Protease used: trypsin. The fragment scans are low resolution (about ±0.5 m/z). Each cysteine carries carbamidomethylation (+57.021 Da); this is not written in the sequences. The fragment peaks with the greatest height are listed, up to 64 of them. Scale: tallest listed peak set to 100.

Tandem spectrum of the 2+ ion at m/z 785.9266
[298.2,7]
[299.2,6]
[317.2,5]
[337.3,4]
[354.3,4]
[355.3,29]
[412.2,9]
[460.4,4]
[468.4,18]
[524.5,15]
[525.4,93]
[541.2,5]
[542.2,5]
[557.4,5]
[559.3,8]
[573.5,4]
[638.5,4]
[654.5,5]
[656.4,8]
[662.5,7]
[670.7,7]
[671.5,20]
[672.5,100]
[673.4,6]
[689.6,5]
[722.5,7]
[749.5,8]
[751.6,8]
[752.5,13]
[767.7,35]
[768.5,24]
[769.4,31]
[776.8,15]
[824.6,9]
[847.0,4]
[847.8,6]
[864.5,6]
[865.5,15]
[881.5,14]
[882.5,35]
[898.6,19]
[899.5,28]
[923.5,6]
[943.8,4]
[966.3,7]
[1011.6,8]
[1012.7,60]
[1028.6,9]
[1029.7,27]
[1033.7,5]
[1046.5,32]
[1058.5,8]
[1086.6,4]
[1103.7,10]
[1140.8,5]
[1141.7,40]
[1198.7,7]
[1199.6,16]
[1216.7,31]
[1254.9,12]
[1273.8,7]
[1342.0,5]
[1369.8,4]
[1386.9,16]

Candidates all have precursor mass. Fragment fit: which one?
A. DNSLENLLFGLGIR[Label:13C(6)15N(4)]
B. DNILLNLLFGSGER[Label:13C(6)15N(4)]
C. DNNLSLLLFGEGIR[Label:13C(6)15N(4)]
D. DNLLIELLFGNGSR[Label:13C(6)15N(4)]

A

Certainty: firm, 99%
Peak annotations: 298.2 is y(2), 317.2 is b(3), 337.3 is y(3)-H2O, 355.3 is y(3), 412.2 is b(4)-H2O, 468.4 is y(4), 525.4 is y(5), 541.2 is b(5)-H2O, 559.3 is b(5), 654.5 is y(6)-H2O, 656.4 is b(6)-NH3, 671.5 is y(12)²⁺, 672.5 is y(6), 769.4 is b(7)-NH3, 776.8 is precursor-H2O²⁺, 881.5 is b(8)-H2O, 882.5 is b(8)-NH3, 898.6 is y(8), 899.5 is b(8), 1012.7 is y(9), 1028.6 is b(9)-H2O, 1046.5 is b(9), 1086.6 is b(10)-NH3, 1103.7 is b(10), 1141.7 is y(10), 1198.7 is b(11)-H2O, 1199.6 is b(11)-NH3, 1216.7 is b(11), 1254.9 is y(11), 1273.8 is b(12), 1369.8 is b(13)-NH3, 1386.9 is b(13)